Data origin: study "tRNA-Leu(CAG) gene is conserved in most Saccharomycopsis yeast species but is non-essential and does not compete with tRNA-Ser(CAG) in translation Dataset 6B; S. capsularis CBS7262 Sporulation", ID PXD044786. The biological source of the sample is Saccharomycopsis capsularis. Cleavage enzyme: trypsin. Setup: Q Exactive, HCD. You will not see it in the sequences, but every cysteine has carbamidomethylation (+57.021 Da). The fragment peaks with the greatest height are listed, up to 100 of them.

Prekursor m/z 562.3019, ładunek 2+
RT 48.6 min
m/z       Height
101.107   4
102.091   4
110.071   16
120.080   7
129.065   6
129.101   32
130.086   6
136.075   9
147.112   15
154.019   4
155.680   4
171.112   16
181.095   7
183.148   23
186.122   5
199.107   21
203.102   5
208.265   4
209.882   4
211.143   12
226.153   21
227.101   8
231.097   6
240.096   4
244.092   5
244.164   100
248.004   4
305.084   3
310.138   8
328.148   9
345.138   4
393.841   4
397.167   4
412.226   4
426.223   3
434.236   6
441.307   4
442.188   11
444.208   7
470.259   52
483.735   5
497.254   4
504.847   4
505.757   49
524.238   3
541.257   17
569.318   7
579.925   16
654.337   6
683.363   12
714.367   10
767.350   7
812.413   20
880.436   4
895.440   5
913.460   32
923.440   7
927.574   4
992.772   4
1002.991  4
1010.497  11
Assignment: LPTENVPEPK - firm
Mods: none
Molecular formula: C50H82N12O17
Intensity explained: 77%
Residues the ladder does not order: P7-E8
Fragment ions: imm K at 101.11 | y1-H2O at 129.10 | y1-NH3 at 130.09 | y1 at 147.11 | PT-CO internal at 171.11 | PT-H2O internal at 181.10 | a2 at 183.15 | PT internal at 199.11 | TE-CO internal at 203.10 | b2 at 211.14 | y2-H2O at 226.15 | PE internal at 227.10 | TE internal at 231.10 | EN internal at 244.09 | y2 at 244.16 | PTE-H2O internal at 310.14 | PTE internal at 328.15 | TEN internal at 345.14 | PTEN internal at 442.19 | TENV internal at 444.21 | y4 at 470.26 | y9-NH3++ at 497.25 | y9++ at 505.76 | PTENV internal at 541.26 | y5 at 569.32 | b6 at 654.34 | y6 at 683.36 | y7 at 812.41 | b8 at 880.44 | y8-H2O at 895.44 | y8 at 913.46 | y9 at 1010.50